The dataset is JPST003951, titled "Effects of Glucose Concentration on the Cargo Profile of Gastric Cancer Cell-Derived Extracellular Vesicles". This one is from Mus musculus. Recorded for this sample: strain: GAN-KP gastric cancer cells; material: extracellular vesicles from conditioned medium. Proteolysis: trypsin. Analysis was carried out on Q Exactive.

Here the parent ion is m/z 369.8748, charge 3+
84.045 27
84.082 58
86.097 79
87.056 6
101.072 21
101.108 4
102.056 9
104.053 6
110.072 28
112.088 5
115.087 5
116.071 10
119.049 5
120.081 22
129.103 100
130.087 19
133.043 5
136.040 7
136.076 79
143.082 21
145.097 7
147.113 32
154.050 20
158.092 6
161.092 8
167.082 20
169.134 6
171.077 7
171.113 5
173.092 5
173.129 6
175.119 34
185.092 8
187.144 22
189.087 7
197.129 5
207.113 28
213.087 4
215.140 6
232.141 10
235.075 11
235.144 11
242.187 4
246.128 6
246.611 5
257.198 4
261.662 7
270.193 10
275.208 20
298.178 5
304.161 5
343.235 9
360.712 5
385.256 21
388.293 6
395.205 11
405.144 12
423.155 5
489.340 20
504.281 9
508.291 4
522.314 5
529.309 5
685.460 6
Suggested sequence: SM(+15.99)STPVTLKK
Chance of being right: 0.99
Molecular formula: C47H86N12O16S; Theoretical neutral mass: 1106.6005 Da; Share of listed intensity explained: 41%; Bonds covered: 6 of 9; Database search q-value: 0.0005; Measured neutral mass: 1106.603 Da; Order not fixed by the main ion series: S1-M2, S3-T4, P5-V6
Annotation:
84.045 27 unassigned
84.082 58 immonium K-NH3
86.097 79 immonium L/I
87.056 6 unassigned
101.072 21 unassigned
101.108 4 immonium K
102.056 9 unassigned
104.053 6 immonium M
110.072 28 unassigned
112.088 5 unassigned
115.087 5 unassigned
116.071 10 unassigned
119.049 5 unassigned
120.081 22 unassigned
129.103 100 y1-H2O
130.087 19 y1-NH3
133.043 5 unassigned
136.040 7 unassigned
136.076 79 unassigned
143.082 21 unassigned
145.097 7 unassigned
147.113 32 y1
154.050 20 unassigned
158.092 6 unassigned
161.092 8 unassigned
167.082 20 unassigned
169.134 6 unassigned
171.077 7 b2-CH4SO
171.113 5 unassigned
173.092 5 unassigned
173.129 6 unassigned
175.119 34 unassigned
185.092 8 unassigned
187.144 22 unassigned
189.087 7 unassigned
197.129 5 unassigned
207.113 28 unassigned
213.087 4 unassigned
215.140 6 unassigned
232.141 10 unassigned
235.075 11 b2
235.144 11 unassigned
242.187 4 unassigned
246.128 6 unassigned
246.611 5 unassigned
257.198 4 y2-H2O
261.662 7 unassigned
270.193 10 unassigned
275.208 20 y2
298.178 5 internal TPV
304.161 5 unassigned
343.235 9 y6++
360.712 5 unassigned
385.256 21 unassigned
388.293 6 y3
395.205 11 unassigned
405.144 12 b4-H2O
423.155 5 b4
489.340 20 y4
504.281 9 unassigned
508.291 4 unassigned
522.314 5 unassigned
529.309 5 unassigned
685.460 6 y6